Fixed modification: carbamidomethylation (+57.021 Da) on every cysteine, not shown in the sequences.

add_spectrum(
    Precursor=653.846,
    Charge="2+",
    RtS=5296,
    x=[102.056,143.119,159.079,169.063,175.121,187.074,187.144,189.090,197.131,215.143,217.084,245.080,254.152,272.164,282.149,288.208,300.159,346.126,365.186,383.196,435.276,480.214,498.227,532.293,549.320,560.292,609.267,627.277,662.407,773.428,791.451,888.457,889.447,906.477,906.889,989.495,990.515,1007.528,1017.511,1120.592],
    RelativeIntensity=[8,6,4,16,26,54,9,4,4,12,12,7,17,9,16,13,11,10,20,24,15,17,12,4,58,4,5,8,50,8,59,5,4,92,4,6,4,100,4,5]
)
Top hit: EGLTDEINFLR (near certain)
Elemental formula: C57H91N15O20; Matched intensity: 84%; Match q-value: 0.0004; Protein's organism: Homo sapiens; Peptide ends: one end was not made by the enzyme; Residues the ladder does not order: E1-G2
Interpreted peaks:
- y8, 1007.528
- y7, 906.477
- y6, 791.451
- y4, 549.320
- b2, 187.074
- y5, 662.407
- y1, 175.121
- b4-H2O, 383.196
- b2-H2O, 169.063
- b3-H2O, 282.149
- y3, 435.276
- y2, 288.208
- int TD, 217.084
- b5-H2O, 498.227
- int LT, 215.143
- b3, 300.159
- int TDE, 346.126
- a3, 272.164
- a1, 102.056
- int DE, 245.080
- y7-NH3, 889.447
- int LT-H2O, 197.131
- y4-NH3, 532.293
- int TD-CO, 189.090
- a2, 159.079

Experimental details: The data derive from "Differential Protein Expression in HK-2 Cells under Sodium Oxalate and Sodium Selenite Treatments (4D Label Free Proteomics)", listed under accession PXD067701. Biological source: Homo sapiens. The sample: strain: HK-2; material: cells; treatment: sodium oxalate. The digest was prepared with trypsin. The spectra come from Q Exactive, and fragmentation was by HCD.